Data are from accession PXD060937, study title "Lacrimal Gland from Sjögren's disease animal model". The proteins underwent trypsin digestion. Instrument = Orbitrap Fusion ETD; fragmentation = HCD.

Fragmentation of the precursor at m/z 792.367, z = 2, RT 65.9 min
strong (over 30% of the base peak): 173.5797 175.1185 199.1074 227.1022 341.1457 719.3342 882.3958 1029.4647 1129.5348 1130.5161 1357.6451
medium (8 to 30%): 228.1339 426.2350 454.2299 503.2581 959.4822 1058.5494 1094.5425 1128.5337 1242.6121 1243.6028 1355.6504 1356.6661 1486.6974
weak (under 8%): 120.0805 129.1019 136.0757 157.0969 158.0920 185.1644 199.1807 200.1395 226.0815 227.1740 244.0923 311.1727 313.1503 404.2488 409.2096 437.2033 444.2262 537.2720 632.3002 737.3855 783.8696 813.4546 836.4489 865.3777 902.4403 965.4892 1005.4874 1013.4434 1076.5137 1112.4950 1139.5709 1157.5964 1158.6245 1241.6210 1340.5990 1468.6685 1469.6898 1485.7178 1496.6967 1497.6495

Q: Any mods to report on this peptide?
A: Modifications to report: none.

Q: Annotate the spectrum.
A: y1 +R (175.12), y4 +NVD (503.26), y5 +E (632.30), y6 +S (719.33), y7 +Y (882.40), y8 +F (1029.46), y9 +T (1130.52), y10 +L (1243.60), y11 +N (1357.65), y12 +E (1486.70), b2 +PE (227.10), b3 +N (341.15), b4 +L (454.23), y1-NH3 (158.09), y7-NH3 (865.38), y9-H2O (1112.50), y11-NH3 (1340.60), y12-H2O (1468.67), b4-NH3 (437.20), b5-H2O (537.27), a2 (199.11), a3 (313.15), a4 (426.24), int. NL-CO (200.14), int. EN-H2O (226.08), int. NL (228.13), int. EN (244.09), immonium F (120.08), immonium Y (136.08)

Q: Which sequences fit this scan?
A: PENLTFYSENVDR (near certain, 99%)

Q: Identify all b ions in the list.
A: b2, b3 and b4.

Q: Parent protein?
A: Odorant-binding protein 1a (Obp1a, Q9D3H2), residues 102 to 114.